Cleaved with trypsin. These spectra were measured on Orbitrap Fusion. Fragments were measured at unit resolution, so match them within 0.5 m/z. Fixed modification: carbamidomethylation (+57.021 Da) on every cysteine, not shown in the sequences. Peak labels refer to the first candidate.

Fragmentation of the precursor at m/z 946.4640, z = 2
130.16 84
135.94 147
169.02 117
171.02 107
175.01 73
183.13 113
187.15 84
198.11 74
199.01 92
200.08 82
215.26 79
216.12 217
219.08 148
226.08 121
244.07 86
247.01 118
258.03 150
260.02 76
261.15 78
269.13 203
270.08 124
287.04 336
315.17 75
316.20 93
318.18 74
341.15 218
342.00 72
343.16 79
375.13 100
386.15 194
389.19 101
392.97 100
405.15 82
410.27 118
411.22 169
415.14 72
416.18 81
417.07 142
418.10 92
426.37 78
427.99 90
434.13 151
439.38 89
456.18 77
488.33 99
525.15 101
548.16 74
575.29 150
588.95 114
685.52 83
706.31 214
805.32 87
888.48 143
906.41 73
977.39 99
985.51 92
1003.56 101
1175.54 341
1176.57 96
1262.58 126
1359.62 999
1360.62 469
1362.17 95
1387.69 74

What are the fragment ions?
175.01 is y1; 375.13 is y3; 575.29 is y5; 706.31 is y6; 906.41 is y8; 977.39 is y9; 1175.54 is y11; 1262.58 is y12; 1359.62 is y13; 187.15 is b2; 244.07 is b3; 315.17 is b4; 386.15 is b5; 169.02 is b2-H2O; 226.08 is b3-H2O; 216.12 is a3; 287.04 is a4; 1176.57 is y11 M+1; 1360.62 is y13 M+1

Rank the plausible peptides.
VSGAAFPSPTAAEMAEISR (prob. 99%)

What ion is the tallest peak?
What appears at m/z 1359.62 is y13, namely the last 13 residues (PSPTAAEMAEISR), charge 1+.

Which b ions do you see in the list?
b2, b3, b4 and b5.